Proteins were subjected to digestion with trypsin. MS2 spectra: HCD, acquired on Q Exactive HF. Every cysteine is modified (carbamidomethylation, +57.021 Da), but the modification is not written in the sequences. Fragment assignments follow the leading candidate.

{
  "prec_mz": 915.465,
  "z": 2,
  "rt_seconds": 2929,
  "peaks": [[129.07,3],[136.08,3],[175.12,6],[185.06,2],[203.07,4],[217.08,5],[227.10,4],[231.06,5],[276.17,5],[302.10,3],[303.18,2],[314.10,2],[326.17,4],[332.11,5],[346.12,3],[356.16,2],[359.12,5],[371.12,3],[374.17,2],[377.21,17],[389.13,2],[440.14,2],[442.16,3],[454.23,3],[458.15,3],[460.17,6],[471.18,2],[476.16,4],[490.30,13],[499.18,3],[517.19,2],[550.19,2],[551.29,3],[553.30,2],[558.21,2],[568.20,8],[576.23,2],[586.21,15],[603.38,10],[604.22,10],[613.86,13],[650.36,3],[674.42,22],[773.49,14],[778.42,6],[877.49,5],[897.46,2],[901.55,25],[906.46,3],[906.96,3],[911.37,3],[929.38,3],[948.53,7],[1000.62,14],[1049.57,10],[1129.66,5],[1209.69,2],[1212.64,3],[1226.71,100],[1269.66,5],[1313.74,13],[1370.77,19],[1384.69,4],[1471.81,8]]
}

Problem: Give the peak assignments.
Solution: y1 (175.12), y2 (276.17), y3 (377.21), y4 (490.30), y5 (603.38), y6 (674.42), y7 (773.49), y8 (901.55), y9 (1000.62), y10 (1129.66), y11 (1226.71), y11(2+) (613.86), y12 (1313.74), y13 (1370.77), y14 (1471.81), b2 (129.07), b4 (359.12), b5 (460.17), b6 (517.19), b7 (604.22), b10 (929.38), y11-NH3 (1209.69), b5-H2O (442.16), b6-H2O (499.18), b7-H2O (586.21), b10-H2O (911.37), a7 (576.23), precursor-H2O(2+) (906.46), internal N[+0.9840]D-CO (203.07), internal DT (217.08), internal PE (227.10), internal N[+0.9840]D (231.06), internal AN[+0.9840]D (302.10), internal N[+0.9840]DT-H2O (314.10), internal PEV (326.17), internal N[+0.9840]DT (332.11), internal N[+0.9840]DTG (389.13), internal PEVQ (454.23), internal PEVQV (553.30), precursor-H2O(2+) M+1 (906.96)

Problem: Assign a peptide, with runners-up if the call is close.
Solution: GAN[+0.9840]DTGSPEVQVALLTTR
Assignment confidence: 0.95
Next best: none found

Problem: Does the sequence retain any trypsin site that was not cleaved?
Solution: No missed cleavages.

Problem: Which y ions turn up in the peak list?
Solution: y1, y2, y3, y4, y5, y6, y7, y8, y9, y10, y11, y12, y13 and y14.

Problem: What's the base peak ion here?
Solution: m/z 1226.71 is due to y11, that is, the last 11 residues (PEVQVALLTTR), charge 1+.